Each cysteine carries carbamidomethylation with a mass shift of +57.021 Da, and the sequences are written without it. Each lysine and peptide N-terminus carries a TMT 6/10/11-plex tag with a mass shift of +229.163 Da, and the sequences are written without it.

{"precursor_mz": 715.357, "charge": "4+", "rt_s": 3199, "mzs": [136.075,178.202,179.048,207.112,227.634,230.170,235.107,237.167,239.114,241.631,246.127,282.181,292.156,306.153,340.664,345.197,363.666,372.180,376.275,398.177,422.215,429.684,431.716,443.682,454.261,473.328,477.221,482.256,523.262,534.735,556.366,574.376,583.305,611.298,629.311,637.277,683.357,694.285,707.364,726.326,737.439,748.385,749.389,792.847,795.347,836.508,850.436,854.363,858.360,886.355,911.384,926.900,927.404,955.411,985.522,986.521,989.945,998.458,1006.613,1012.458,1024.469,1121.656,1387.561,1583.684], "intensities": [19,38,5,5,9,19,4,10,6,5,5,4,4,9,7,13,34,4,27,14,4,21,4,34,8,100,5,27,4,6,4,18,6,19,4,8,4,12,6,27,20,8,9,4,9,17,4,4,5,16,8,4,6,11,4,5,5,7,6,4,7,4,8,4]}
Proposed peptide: DHEN[+0.9840]CISGEDITHNGIVYTPK (prob. 99%)
Modified residues: deamidation on N4
Molecular formula: C117[13C]8H194N30[15N]2O42S
Calculated monoisotopic mass: 2857.3958 Da
Matched intensity: 70%
Bonds covered: 13 of 20
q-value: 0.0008
From protein: Pregnancy zone protein (Pzp, Q61838)
Protein positions: 638-658
Organism: Mus musculus
Measured neutral mass: 2857.399 Da
Peak labels: {"376.275": "y1", "473.328": "y2", "237.167": "y2^2+", "574.376": "y3", "737.439": "y4", "836.508": "y5", "1006.613": "y7", "629.311": "y20^4+", "345.197": "b1", "482.256": "b2", "241.631": "b2^2+", "611.298": "b3", "306.153": "b3^2+", "726.326": "b4", "363.666": "b4^2+", "886.355": "b5", "443.682": "b5^2+", "1387.561": "b10", "694.285": "b10^2+", "926.900": "b14^2+", "955.411": "b15^2+", "637.277": "b15^3+", "556.366": "y3-H2O", "534.735": "b7-H2O^2+", "1583.684": "b12-H2O", "454.261": "a2", "583.305": "a3", "858.360": "a5", "239.114": "int TH", "422.215": "int HNGI", "136.075": "Y immonium", "230.170": "tag ion", "927.404": "b14^2+ 13C"}

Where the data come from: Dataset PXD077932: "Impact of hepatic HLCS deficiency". Sample source (organism): Mus musculus. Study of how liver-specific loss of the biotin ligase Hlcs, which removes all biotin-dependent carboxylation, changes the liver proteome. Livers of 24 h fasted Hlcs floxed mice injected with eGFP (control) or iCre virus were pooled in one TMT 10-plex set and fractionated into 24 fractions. Experimental condition: run type: fraction series; material: liver; genotype: Hlcs floxed; time: 24 h fasted; tmt mix: eGFP-injected control and iCre-injected Hlcs liver knockout; fraction: 19. Proteins were digested with trypsin. Mass spectrometer Orbitrap Fusion Lumos, fragmentation HCD.